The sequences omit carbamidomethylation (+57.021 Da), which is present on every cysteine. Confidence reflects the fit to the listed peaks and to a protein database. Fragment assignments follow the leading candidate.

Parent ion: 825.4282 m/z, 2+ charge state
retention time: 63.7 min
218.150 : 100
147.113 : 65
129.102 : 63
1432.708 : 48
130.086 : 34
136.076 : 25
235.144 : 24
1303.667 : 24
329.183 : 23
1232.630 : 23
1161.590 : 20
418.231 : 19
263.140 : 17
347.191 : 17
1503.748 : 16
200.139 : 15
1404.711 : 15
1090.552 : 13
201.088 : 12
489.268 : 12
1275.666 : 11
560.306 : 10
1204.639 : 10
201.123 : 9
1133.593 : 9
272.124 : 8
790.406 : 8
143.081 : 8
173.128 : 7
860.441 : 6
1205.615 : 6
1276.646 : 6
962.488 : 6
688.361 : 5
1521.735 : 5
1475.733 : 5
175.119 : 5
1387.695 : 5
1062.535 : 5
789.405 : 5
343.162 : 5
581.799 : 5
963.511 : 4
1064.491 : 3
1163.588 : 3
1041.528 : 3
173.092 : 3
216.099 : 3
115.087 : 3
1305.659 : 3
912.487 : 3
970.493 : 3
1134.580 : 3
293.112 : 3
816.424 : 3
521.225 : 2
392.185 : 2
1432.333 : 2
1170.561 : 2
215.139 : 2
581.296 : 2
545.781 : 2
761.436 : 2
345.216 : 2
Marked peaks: 115.087 is int AA-CO, 129.102 is y1-H2O, 130.086 is y1-NH3, 136.076 is imm Y, 143.081 is int AA, 147.113 is y1, 173.092 is int AT, 200.139 is y2-H2O, 201.088 is int AE, 201.123 is y2-NH3, 218.150 is y2, 235.144 is a2, 263.140 is b2, 272.124 is int AAE, 293.112 is int YE, 329.183 is y3-H2O, 343.162 is int AAAE, 347.191 is y3, 392.185 is b3, 418.231 is y4, 489.268 is y5, 521.225 is b4, 545.781 is b10(2+), 560.306 is y6, 581.296 is b11(2+), 688.361 is y8, 789.405 is y9, 790.406 is b6, 816.424 is p-H2O(2+), 860.441 is y10, 962.488 is b8, 1090.552 is b10, 1133.593 is a11, 1161.590 is b11, 1204.639 is a12, 1232.630 is b12, 1275.666 is a13, 1303.667 is b13, 1404.711 is a14, 1432.708 is b14, 1503.748 is b15
Proposed peptides:
#1 VYEELRATGAAAAEAK (confidence 0.99)
Modified residues: none; Chemical formula: C71H116N20O25; From protein: ATP-binding cassette sub-family F member 1 (ABCF1, Q8NE71); Position in protein: 415-430; Measured neutral mass: 1648.842 Da; Order not shown by the fragments: V1-Y2, L5-R6, G9-A10

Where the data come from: Organism of origin: Homo sapiens. Experimental condition: material: cell line; strain: CAOV3. Proteins were subjected to digestion with trypsin. Note that fragmentation was by HCD.